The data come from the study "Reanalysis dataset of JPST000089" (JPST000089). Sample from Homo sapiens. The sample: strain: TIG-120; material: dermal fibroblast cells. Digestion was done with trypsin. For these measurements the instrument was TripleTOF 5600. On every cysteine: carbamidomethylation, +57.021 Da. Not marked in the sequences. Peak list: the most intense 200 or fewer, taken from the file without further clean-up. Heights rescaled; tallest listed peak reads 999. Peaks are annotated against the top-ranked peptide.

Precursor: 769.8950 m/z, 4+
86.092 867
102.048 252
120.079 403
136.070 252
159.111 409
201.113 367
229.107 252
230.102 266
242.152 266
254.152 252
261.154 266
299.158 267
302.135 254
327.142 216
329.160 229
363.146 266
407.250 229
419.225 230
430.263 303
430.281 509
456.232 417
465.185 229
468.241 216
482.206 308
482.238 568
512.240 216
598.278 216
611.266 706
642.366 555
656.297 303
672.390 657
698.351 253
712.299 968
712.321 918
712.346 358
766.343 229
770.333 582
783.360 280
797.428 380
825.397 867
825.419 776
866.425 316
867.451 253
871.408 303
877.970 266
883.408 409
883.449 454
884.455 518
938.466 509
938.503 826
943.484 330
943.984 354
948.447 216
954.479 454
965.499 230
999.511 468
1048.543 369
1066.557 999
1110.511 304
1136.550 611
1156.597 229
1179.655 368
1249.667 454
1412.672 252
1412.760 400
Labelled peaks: [(430.281, "y4+"), (642.366, "y6+ +PD"), (884.455, "y8+ +QN"), (999.511, "y9+ +D"), (1136.550, "y10+ +H"), (1412.672, "y12+ +YL"), (943.484, "y17++"), (302.135, "b3+ +SVD"), (867.451, "y8-NH3+"), (698.351, "y12-NH3++"), (598.278, "b6-H2O+"), (948.447, "b9-NH3+"), (159.111, "a2+"), (120.079, "imm. F"), (943.984, "y17++ 13C")]
Peptide call: SVDVTNTTFLLMAASIYLHDQNPDAALR - fairly confident
Mods: none; Calculated monoisotopic mass: 3075.5335 Da; Explained intensity: 21%; Bond coverage: 8 of 27; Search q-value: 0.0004; Organism: Homo sapiens; Neutral mass: 3075.551 Da; Order taken from the database: S1-D3, V4-L11, M12-I16, Y17-L18, Q21-N22, P23-D24, A25-R28